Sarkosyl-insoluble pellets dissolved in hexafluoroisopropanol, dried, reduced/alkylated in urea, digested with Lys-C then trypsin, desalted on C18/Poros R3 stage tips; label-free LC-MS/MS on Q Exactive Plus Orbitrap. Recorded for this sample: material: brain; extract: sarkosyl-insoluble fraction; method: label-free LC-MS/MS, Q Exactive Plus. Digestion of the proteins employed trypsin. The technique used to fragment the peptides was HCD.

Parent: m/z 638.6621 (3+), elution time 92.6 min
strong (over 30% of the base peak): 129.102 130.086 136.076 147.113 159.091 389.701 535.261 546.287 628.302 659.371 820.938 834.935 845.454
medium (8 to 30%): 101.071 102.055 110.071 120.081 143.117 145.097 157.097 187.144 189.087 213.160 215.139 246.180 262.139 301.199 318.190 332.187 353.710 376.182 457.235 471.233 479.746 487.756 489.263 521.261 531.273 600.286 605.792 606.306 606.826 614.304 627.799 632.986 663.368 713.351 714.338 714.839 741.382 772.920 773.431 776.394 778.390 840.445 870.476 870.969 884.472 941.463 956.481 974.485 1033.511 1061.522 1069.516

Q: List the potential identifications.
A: VNRVGHDYQWIGLNDK
Chance of being right: 90%

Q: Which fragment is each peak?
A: 147.11: y1 | 262.14: y2 | 376.18: y3 | 489.26: y4 | 546.29: y5 | 659.37: y6 | 845.45: y7 | 663.37: b6 | 332.19: b6++ | 778.39: b7 | 389.70: b7++ | 941.46: b8 | 471.23: b8++ | 1069.52: b9 | 535.26: b9++ | 628.30: b10++ | 713.35: b12++ | 129.10: y1-H2O | 130.09: y1-NH3 | 956.48: y8-NH3 | 714.34: y12-H2O++ | 632.99: precursor-NH3+++ | 157.10: internal-VG | 101.07: immonium Q | 110.07: immonium H | 136.08: immonium Y | 159.09: immonium W | 714.84: y12-H2O++ iso1

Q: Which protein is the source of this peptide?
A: Versican core protein (VCAN, P13611), residues 3216 to 3231.